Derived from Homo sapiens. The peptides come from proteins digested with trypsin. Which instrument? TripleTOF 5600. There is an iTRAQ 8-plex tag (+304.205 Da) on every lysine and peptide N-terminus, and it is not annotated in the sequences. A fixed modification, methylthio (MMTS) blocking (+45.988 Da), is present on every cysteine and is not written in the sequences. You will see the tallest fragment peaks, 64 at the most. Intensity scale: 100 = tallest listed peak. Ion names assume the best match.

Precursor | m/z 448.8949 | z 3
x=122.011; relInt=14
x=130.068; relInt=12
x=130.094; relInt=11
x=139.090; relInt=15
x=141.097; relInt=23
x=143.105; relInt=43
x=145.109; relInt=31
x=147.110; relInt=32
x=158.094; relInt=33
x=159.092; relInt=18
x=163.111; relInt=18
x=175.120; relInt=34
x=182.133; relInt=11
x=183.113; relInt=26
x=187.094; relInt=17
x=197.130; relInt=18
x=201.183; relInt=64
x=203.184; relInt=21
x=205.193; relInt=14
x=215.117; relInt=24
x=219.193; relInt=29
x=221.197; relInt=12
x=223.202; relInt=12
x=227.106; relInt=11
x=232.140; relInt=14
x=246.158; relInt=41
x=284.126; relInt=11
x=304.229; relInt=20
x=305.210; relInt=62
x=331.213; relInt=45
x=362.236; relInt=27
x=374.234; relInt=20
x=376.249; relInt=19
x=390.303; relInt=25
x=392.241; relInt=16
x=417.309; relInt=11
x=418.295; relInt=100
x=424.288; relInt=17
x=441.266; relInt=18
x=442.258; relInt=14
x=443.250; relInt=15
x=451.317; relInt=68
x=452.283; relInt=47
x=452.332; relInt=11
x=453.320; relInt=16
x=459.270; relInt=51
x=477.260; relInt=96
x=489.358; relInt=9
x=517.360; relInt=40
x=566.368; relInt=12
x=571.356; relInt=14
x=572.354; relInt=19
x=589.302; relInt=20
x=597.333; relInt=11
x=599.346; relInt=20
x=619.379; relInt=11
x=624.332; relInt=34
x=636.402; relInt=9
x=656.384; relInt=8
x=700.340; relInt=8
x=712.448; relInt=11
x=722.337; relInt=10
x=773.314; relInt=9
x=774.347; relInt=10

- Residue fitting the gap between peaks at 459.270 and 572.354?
  The gap equals 113.084 and corresponds to leucine or isoleucine (L/I), which has a residue mass of 113.084.

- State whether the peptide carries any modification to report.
  No, none to report.

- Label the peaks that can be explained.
  * 175.12 = y1 +R
* 232.14 = y2 +G
* 331.21 = y3 +V
* 459.27 = y4 +Q
* 572.35 = y5 +I
* 362.24 = b1 +G
* 477.26 = b2 +D
* 624.33 = b3 +F
* 158.09 = y1-NH3
* 215.12 = y2-NH3

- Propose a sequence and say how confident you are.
  GDFCIQVGR - confident, 99%